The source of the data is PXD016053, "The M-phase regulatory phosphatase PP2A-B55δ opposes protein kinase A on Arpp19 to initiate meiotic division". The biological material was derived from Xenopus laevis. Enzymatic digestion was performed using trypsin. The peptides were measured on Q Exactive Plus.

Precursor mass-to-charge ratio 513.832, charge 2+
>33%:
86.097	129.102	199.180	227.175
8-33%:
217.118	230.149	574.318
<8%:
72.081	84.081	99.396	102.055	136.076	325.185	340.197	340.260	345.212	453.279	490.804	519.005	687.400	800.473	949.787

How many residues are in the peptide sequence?
The peptide has 10 residues.

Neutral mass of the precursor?
That works out to 1025.649 Da: (m/z − 1.00728) × 2.

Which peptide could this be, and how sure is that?
IIIIGATKPT
Confidence: 99%

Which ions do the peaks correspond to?
84.081: immonium K-NH3, 86.097: immonium L/I, 102.055: y(1)-H2O, 199.180: a(2), 217.118: y(2), 227.175: b(2), 230.149: int TK, 340.260: b(3), 345.212: y(3), 574.318: y(6), 687.400: y(7)

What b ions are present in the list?
b2 and b3.

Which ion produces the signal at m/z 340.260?
The signal at m/z 340.260 is annotated b(3): the first 3 residues (III), charge 1+.